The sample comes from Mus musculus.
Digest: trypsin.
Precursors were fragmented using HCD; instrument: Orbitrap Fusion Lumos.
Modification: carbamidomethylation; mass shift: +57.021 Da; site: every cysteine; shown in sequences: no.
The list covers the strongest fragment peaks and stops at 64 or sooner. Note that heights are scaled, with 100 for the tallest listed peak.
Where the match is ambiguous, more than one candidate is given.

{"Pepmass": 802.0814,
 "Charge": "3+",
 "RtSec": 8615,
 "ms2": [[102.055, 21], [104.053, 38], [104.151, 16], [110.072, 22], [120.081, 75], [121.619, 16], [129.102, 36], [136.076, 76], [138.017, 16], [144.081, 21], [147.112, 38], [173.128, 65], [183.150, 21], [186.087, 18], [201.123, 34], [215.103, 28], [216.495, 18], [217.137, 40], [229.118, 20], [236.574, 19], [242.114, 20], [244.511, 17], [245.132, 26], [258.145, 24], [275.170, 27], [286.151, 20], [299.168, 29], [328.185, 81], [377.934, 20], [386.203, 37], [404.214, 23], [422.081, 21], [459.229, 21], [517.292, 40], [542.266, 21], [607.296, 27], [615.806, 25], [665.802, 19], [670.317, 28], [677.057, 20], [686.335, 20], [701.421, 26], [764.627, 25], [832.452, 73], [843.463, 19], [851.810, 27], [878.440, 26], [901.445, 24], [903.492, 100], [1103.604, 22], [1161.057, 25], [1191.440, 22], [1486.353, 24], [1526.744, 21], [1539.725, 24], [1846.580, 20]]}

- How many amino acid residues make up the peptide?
  22 residues in total.

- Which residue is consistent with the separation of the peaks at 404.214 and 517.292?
  The gap equals 113.078 and corresponds to leucine or isoleucine (L/I), which has a residue mass of 113.084.

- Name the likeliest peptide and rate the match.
  MLNDKGLEDITASIAMAIIEQK
Assignment confidence: 0.90

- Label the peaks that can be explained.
  102.06 is imm. E | 104.05 is imm. M | 129.10 is y1-18 | 147.11 is y1 | 217.14 is a2 | 245.13 is b2 | 258.15 is y2-17 | 275.17 is y2 | 386.20 is y3-18 | 404.21 is y3 | 517.29 is y4 | 607.30 is b11-17^2 | 615.81 is b11^2 | 686.34 is b13-17^2 | 701.42 is y6 | 832.45 is y7 | 901.45 is b8 | 903.49 is y8 | 1103.60 is y10